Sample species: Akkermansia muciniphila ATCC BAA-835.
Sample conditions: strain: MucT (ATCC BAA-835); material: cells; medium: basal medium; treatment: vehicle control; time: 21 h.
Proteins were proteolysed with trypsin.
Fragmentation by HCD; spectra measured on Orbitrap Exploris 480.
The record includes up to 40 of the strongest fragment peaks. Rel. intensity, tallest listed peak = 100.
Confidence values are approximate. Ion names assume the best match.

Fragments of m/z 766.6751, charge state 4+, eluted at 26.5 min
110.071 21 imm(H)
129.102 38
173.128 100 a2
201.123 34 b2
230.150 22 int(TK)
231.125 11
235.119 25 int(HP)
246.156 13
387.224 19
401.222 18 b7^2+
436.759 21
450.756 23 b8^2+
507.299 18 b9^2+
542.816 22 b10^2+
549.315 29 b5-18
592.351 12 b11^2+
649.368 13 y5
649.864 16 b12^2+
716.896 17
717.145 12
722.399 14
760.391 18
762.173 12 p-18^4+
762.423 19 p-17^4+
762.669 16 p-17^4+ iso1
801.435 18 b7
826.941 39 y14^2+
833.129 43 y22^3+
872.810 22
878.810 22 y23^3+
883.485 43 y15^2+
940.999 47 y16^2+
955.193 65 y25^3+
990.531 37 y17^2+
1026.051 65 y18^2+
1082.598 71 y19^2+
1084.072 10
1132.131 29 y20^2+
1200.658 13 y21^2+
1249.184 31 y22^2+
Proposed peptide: TVTKHPHVLAVDLGKEREFSGITYLPR (good)
Modified residues: none | Elemental formula: C139H223N39O39 | Monoisotopic mass: 3062.6665 Da | Intensity explained: 83% | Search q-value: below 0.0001 | Protein's organism: Akkermansia muciniphila | Neutral mass: 3062.671 Da | Residues the ladder does not order: T1-V2, T3-K4, G14-I22, T23-R27